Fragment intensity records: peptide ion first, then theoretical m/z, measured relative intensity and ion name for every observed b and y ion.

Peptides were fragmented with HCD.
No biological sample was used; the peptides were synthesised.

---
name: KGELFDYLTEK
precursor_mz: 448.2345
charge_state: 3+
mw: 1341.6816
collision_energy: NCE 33
masses: [147.113, 186.124, 245.647, 276.155, 315.166, 327.179, 377.203, 428.250, 490.287, 575.319, 653.350, 690.346, 768.377, 853.409, 915.446]
heights: [62, 8, 3, 28, 23, 3, 100, 96, 63, 28, 29, 56, 30, 16, 1]
ion: ["y1", "b2", "y4++", "y2", "b3", "y5++", "y3", "b4", "y4", "b5", "y5", "b6", "y6", "b7", "y7"]

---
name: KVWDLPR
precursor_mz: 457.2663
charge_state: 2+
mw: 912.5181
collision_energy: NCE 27
masses: [175.119, 228.171, 272.172, 343.685, 385.256, 393.219, 414.250, 500.283, 529.277, 642.361, 686.362, 739.414, 785.430]
heights: [2, 10, 5, 2, 27, 1, 2, 15, 6, 1, 100, 1, 42]
ion: ["y1", "b2", "y2", "y5++", "y3", "y6++", "b3", "y4", "b4", "b5", "y5", "b6", "y6"]

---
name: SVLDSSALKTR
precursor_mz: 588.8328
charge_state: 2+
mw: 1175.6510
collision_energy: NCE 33
masses: [175.119, 187.108, 276.167, 294.695, 300.192, 338.211, 381.727, 404.262, 415.219, 439.241, 495.783, 502.251, 517.346, 545.317, 588.383, 675.415, 762.447, 877.474, 990.558, 1002.547]
heights: [12, 65, 9, 1, 7, 2, 20, 13, 6, 22, 69, 1, 14, 6, 20, 28, 66, 100, 87, 1]
ion: ["y1", "b2", "y2", "y5++", "b3", "y6++", "y7++", "y3", "b4", "y8++", "y9++", "b5", "y4", "y10++", "y5", "y6", "y7", "y8", "y9", "b10"]